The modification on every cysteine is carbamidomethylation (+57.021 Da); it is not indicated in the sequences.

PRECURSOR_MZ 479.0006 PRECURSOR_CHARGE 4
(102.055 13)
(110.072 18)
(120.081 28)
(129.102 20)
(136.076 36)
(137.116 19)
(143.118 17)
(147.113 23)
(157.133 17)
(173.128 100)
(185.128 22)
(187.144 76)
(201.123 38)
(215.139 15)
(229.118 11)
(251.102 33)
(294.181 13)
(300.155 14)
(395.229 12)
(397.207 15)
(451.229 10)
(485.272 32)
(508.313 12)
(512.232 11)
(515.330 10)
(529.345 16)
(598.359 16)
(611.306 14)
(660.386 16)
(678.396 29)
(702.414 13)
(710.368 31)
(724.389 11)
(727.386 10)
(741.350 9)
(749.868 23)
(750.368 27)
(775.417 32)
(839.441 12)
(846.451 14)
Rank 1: SLTLN[Deamidated]TNHGHILVDYSK (confidence 50%) / SLTLNTN[Deamidated]HGHILVDYSK (confidence 40%)
Protein match: Glucose-6-phosphate isomerase (GPI, P06744); Taxon: Homo sapiens
Interpreted peaks (top candidate):
110.072  immonium H
129.102  y1-18
136.076  immonium Y
147.113  y1
173.128  a2
201.123  b2
397.207  y3
512.232  y4
611.306  y5
724.389  y6
741.350  y13-17^2+
749.868  y13^2+
750.368  y13^2+ isotope

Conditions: Sample: Homo sapiens. The sample: material: prostate tissue, FFPE radical prostatectomy; extract: whole cell protein extract, FASP digest; method: super-SILAC spike-in, SAX fractionation, Q Exactive. These are HCD spectra.